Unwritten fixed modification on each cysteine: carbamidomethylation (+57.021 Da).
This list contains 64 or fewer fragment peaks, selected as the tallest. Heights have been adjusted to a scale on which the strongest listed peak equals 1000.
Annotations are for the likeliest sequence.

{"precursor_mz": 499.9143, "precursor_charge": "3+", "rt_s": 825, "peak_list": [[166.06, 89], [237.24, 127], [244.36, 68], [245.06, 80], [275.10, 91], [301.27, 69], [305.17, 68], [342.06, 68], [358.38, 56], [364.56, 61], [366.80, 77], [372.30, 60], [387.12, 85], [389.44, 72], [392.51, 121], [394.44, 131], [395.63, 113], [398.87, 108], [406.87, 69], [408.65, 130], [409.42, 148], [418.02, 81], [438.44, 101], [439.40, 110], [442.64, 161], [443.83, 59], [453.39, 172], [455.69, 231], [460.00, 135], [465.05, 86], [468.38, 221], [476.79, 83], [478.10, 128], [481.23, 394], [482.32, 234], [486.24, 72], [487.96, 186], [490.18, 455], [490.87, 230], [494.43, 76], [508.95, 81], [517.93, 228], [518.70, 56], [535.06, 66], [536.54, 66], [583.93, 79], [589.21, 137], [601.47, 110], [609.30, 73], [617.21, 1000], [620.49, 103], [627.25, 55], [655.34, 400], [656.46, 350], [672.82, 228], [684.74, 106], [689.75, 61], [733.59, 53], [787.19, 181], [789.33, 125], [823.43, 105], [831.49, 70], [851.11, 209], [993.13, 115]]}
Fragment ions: 275.10: y2, 244.36: y4^2, 617.21: y12^2, 481.23: b4, 609.30: b6, 372.30: y3-18, 237.24: a2
Peptide call: YTESGAVGM(+15.99)VPDKK
Match confidence: 0.95
Modifications: oxidation on M9
Elemental formula: C64H104N16O23S
Precursor error: +2.0 ppm
Bonds covered: 5 of 13
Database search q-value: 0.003
Protein: FMN dependent NADH:quinone oxidoreductase (azoR, A0A2T5IME2)
Order not fixed by the main ion series: Y1-T2, E3-S4, G5-A6, V7-V10, P11-D12

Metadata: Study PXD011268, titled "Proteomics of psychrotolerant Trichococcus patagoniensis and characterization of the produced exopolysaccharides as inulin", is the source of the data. Derived from Trichococcus patagoniensis. Recorded for this sample: strain: DSM 18806T; material: cells; treatment: growth at 30 °C; extract: French press lysate, in-gel tryptic digest; fraction: gel slice d. Digested with trypsin. For these measurements the instrument was LTQ Orbitrap and fragmentation was done by CID. Fragments were measured at unit resolution, so match them within 0.5 m/z.